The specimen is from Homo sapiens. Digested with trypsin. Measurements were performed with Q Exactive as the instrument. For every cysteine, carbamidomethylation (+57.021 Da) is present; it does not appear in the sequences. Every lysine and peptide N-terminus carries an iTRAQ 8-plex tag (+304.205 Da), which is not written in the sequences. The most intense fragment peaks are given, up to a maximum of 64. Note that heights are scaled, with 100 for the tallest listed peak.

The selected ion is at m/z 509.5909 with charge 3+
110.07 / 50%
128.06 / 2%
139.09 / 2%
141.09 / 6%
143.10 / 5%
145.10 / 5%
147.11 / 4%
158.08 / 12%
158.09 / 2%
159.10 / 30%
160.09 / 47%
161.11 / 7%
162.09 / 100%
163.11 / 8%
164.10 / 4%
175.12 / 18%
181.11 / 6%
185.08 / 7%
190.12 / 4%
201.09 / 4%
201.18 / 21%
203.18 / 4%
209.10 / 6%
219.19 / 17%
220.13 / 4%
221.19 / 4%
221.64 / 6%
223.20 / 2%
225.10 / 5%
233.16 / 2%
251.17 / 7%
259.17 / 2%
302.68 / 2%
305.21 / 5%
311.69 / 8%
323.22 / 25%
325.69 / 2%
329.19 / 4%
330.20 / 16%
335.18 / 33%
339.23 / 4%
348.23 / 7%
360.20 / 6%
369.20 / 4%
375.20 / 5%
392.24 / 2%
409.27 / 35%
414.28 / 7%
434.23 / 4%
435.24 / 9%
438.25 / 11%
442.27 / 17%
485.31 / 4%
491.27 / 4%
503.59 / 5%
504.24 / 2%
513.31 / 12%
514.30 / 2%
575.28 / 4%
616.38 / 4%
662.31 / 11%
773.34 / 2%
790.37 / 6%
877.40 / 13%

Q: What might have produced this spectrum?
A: HAHSQSAEAER
Confidence: confident, 99%

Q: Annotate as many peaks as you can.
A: 110.07 [imm. H]; 158.09 [y1-NH3+]; 175.12 [y1+]; 221.64 [b1++]; 305.21 [whole tag]; 325.69 [b3++]; 360.20 [b4-H2O++]; 369.20 [b4++]; 375.20 [y3+]; 414.28 [a1+]; 442.27 [b1+]; 485.31 [a2+]; 503.59 [prec-H2O+++]; 504.24 [y4+]; 513.31 [b2+]; 575.28 [y5+]; 662.31 [y6+]; 773.34 [y7-NH3+]; 790.37 [y7+]; 877.40 [y8+]

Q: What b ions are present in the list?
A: b1, b2, b3 and b4.